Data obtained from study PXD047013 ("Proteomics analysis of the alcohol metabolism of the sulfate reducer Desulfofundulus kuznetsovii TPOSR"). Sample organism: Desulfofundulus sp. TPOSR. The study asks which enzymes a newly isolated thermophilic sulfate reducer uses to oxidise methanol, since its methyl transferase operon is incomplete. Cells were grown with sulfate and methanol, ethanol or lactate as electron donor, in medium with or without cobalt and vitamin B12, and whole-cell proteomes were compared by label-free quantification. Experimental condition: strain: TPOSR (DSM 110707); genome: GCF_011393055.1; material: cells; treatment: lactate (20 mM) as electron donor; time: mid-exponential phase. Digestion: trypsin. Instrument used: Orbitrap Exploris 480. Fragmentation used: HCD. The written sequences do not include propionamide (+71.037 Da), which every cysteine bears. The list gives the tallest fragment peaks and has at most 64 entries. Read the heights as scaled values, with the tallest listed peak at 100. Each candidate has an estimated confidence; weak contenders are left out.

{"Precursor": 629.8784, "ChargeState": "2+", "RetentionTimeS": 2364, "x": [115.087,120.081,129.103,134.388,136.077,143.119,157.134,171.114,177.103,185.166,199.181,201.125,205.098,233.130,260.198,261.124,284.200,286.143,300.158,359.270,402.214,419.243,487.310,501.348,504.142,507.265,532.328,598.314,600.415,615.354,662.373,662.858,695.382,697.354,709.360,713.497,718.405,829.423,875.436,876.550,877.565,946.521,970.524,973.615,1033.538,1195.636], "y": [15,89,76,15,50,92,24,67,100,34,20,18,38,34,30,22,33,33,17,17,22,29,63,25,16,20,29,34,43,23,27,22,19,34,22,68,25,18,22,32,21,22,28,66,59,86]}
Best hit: GLDPYLVAAVIK
Assignment confidence: very high
Alternative assignments: n/a
Modified residues: none
Chemical formula: C60H99N13O16
Calculated monoisotopic mass: 1257.7333 Da
Precursor error: +7.1 ppm
Explained intensity: 42%
Bond coverage: 8 of 11
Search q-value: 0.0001
Protein: Soluble lytic murein transglycosylase (SAMN02745219_01423, A0A1M6FAM6)
Protein positions: 52-63
Matched peaks: 129.103 (y1-H2O) | 136.077 (imm. Y) | 143.119 (a2) | 171.114 (b2) | 260.198 (y2) | 284.200 (internal LVA) | 286.143 (b3) | 359.270 (y3) | 487.310 (y9^2) | 501.348 (y5) | 600.415 (y6) | 615.354 (internal PYLVAA) | 713.497 (y7) | 876.550 (y8) | 973.615 (y9)